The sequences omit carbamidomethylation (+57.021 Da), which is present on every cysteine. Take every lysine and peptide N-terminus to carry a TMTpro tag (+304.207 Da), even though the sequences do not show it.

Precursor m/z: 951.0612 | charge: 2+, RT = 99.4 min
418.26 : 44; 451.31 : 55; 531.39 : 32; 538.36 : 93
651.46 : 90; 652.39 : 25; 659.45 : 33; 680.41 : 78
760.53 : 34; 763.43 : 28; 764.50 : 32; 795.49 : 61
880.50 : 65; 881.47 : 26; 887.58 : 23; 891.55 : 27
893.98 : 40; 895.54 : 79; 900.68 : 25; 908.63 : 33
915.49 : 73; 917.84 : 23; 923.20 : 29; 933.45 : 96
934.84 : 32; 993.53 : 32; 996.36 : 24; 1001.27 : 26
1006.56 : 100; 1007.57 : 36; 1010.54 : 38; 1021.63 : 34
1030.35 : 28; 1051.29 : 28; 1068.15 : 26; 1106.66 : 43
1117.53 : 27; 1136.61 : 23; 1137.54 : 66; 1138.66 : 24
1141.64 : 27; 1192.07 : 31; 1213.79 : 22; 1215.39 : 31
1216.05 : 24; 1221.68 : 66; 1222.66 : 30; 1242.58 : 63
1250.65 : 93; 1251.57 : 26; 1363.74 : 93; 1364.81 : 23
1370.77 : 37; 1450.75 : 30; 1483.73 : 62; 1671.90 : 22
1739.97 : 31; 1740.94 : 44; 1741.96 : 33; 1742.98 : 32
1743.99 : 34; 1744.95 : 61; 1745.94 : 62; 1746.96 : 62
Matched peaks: {"y1 +K": 451.31, "y2 +S": 538.36, "y3 +I": 651.46, "y4 +I": 764.50, "y5 +M": 895.54, "y6 +D": 1010.54, "y7 +M": 1141.64, "y8 +T": 1242.58, "y9 +Q": 1370.77, "y10 +L": 1483.73, "b1 +L": 418.26, "b2 +L": 531.39, "b3 +Q": 659.45, "b4 +T": 760.53, "b5 +M": 891.55, "b6 +D": 1006.56, "b7 +M": 1137.54, "b8 +I": 1250.65, "b9 +I": 1363.74, "b10 +S": 1450.75, "y3 13C": 652.39, "b6 13C": 1007.57, "b7 13C": 1138.66, "b8 13C": 1251.57, "b9 13C": 1364.81}
ID: LLQTMDMIISK
Confidence in the match: 0.99
Modified residues: only the fixed ones
Precursor error: +2.9 ppm
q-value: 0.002
Source protein: Golgi pH regulator A (GPR89A, B7ZAQ6)
Protein positions: 193-203
Protein's organism: Homo sapiens
Residues the ladder does not order: none

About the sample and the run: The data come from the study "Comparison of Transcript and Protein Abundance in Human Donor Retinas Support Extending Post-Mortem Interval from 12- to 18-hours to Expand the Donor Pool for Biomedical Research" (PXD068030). The sample was taken from Homo sapiens. Conditions of this sample: material: retina (macular punch inferior to fovea); mixed in multiplex: post-mortem interval 12 h and 18 h, 7 donors; fraction: high pH fraction 35% acetonitrile. Proteolytic enzyme: trypsin. Spectra were acquired by CID fragmentation; the instrument was Orbitrap Eclipse. The fragment scans are low resolution (about ±0.5 m/z).